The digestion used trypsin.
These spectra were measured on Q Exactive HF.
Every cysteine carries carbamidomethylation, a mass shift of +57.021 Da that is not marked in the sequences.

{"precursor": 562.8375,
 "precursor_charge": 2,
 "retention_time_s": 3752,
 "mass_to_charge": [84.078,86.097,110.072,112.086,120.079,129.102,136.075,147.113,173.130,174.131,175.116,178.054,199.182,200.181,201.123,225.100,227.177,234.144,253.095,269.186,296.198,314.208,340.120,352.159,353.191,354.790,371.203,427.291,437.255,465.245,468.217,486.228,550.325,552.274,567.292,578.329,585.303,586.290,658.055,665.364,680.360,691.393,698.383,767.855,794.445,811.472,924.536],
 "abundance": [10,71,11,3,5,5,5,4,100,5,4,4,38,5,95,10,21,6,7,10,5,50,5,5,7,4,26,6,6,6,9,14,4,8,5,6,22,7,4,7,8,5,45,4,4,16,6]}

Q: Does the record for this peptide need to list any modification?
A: Negative.

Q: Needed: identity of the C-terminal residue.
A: Lysine, symbol K.

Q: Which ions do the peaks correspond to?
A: 147.113 y1 +K, 234.144 y2 +S, 371.203 y3 +H, 486.228 y4 +D, 585.303 y5 +V, 698.383 y6 +L, 811.472 y7 +I, 201.123 b2 +SL, 314.208 b3 +L, 427.291 b4 +I, 129.102 y1-18, 353.191 y3-18, 468.217 y4-18, 567.292 y5-18, 794.445 y7-17, 296.198 b3-18, 173.130 a2, 199.182 int LL-28, 225.100 int HS, 227.177 int LL, 253.095 int DH, 352.159 int VDH, 465.245 int LVDH, 86.097 imm(L/I), 110.072 imm(H), 174.131 a2 13C

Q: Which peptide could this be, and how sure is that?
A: SLLILVDHSK
ID confidence: high, 99%

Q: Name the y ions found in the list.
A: y1, y2, y3, y4, y5, y6 and y7.